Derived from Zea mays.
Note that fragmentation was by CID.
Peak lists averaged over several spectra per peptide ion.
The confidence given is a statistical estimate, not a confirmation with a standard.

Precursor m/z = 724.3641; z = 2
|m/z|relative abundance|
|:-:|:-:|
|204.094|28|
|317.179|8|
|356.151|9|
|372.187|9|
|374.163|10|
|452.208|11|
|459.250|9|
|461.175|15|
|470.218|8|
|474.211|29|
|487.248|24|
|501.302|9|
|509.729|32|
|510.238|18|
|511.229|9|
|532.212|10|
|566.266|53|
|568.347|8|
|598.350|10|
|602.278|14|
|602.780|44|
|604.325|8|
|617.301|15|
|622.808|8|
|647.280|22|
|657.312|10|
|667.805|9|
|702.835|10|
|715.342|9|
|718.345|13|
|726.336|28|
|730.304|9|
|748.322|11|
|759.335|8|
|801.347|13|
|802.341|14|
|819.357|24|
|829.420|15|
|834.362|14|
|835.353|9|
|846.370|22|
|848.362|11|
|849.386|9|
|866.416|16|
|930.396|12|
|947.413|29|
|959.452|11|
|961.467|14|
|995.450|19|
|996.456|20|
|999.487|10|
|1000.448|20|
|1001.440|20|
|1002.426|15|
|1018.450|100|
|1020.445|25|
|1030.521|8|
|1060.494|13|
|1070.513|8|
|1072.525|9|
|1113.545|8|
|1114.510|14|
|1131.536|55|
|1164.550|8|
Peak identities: y2 = 204.094, y3 = 317.179, y5 = 501.302, y9 = 961.467, b4 = 374.163, b5 = 487.248, b6 = 647.280, b7 = 748.322, b8 = 819.357, b9 = 947.413, b10 = 1018.450, b11 = 1131.536, b4-H2O = 356.151, b5-NH3 = 470.218, b7-H2O = 730.304, b8-H2O = 801.347, b8-NH3 = 802.341, b9-NH3 = 930.396, b10-H2O = 1000.448, b11-NH3 = 1114.510, a5 = 459.250, p-H2O(2+) = 715.342, internal TAQA = 372.187, internal C(+57.02)TAQ = 461.175, b10-H2O+i = 1001.440
Interpretation: ATSNIC(+57.02)TAQALLAN
P(correct): 99%
Molecular formula: C59H102N18O22S
Monoisotopic mass: 1446.7137 Da
Cleavages seen: 9 of 13